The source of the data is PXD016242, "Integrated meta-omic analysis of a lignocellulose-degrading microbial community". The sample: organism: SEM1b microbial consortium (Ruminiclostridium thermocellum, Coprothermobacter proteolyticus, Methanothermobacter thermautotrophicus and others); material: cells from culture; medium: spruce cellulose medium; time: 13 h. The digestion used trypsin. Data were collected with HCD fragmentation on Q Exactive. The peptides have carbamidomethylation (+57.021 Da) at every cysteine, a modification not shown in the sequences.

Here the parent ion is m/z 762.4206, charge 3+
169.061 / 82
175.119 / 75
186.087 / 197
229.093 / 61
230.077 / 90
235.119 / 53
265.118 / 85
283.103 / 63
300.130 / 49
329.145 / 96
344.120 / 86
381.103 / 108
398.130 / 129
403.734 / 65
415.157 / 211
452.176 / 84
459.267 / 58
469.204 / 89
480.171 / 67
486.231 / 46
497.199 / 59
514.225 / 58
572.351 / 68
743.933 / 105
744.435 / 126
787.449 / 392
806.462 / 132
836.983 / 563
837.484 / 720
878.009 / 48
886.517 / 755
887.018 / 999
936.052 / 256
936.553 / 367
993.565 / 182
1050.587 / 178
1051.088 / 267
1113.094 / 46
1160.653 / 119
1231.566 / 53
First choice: ANNDVVVSGIRPTGVPHLGNLR (99%)
Mods: none; Elemental formula: C98H165N33O30; Monoisotopic mass: 2284.2400 Da; Bonds covered: 12 of 21; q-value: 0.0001; Measured neutral mass: 2284.240 Da; Order not shown by the fragments: A1-N2, G9-R11, P12-V15, P16-H17, G19-L21
Ion assignments: b_2-NH3 = 169.061, y_1 = 175.119, b_2 = 186.087, internal NN = 229.093, internal ND = 230.077, internal PH = 235.119, b_3-NH3 = 283.103, b_3 = 300.130, internal NDV = 329.145, internal NND = 344.120, b_4-NH3 = 398.130, y_7 2+ = 403.734, b_4 = 415.157, y_4 = 459.267, a_5 = 486.231, b_5-NH3 = 497.199, b_5 = 514.225, y_5 = 572.351, y_14 2+ = 743.933, y_14 2+ 13C = 744.435, y_15 2+ = 787.449, y_7 = 806.462, y_16 2+ = 836.983, y_16 2+ 13C = 837.484, y_17-NH3 2+ = 878.009, y_17 2+ = 886.517, y_17 2+ 13C = 887.018, y_18 2+ = 936.052, y_18 2+ 13C = 936.553, y_19 2+ = 993.565, y_20 2+ = 1050.587, y_20 2+ 13C = 1051.088, y_11 = 1160.653